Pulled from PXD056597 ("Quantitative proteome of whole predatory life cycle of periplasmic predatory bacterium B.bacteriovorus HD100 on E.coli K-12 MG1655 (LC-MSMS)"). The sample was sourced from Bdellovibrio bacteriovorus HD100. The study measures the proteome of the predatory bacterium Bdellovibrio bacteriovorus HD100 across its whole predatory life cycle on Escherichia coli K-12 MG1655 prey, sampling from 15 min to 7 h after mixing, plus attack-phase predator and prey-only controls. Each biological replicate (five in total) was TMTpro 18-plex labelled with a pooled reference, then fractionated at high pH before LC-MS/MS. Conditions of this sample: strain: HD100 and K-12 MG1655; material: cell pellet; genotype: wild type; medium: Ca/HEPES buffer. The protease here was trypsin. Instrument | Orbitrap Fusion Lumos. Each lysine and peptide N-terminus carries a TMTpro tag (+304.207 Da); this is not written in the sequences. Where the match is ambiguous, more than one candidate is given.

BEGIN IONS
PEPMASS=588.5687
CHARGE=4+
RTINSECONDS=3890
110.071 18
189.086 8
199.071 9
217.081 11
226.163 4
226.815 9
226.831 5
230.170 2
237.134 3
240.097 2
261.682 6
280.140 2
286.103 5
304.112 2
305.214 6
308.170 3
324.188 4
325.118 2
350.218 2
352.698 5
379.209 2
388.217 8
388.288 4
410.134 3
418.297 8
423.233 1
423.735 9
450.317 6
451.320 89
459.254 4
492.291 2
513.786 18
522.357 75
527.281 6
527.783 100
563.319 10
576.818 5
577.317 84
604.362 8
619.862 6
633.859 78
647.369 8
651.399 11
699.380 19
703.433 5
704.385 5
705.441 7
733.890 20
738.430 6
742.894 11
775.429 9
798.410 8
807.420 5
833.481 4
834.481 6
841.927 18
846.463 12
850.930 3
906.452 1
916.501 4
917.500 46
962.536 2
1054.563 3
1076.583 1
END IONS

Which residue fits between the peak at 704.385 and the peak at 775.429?
Observed difference: 71.044. Matching residue: alanine (A). Residue mass: 71.037.

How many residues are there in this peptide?
Its length is 17 residues.

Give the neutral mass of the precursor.
Subtract 1.00728 from the m/z and multiply the result by 4: 2350.246 Da.

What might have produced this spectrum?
{"INDGAAAHVLMSESEAK": 0.99}

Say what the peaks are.
y1 451.320; y1^2+ 226.163; y2 522.357; y2^2+ 261.682; y3 651.399; y4 738.430; b1 418.297; b3 647.369; b4 704.385; b5 775.429; b6 846.463; b7 917.500; b8 1054.563; b8^2+ 527.783; b9^2+ 577.317; b10^2+ 633.859; b11^2+ 699.380; b12^2+ 742.894; b13^2+ 807.420; b14^2+ 850.930; b12-H2O^2+ 733.890; b13-H2O^2+ 798.410; b14-H2O^2+ 841.927; b15-H2O^2+ 906.452; int SE-CO 189.086; int SE-H2O 199.071; int SE 217.081; int HV 237.134; int AAH 280.140; int SES-H2O 286.103; int SES 304.112; int AHV 308.170; int HVL 350.218; int AAHV 379.209; immonium H 110.071; whole tag 305.214

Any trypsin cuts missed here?
The peptide contains none.

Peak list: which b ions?
b1, b3, b4, b5, b6, b7, b8, b9, b10, b11, b12, b13 and b14.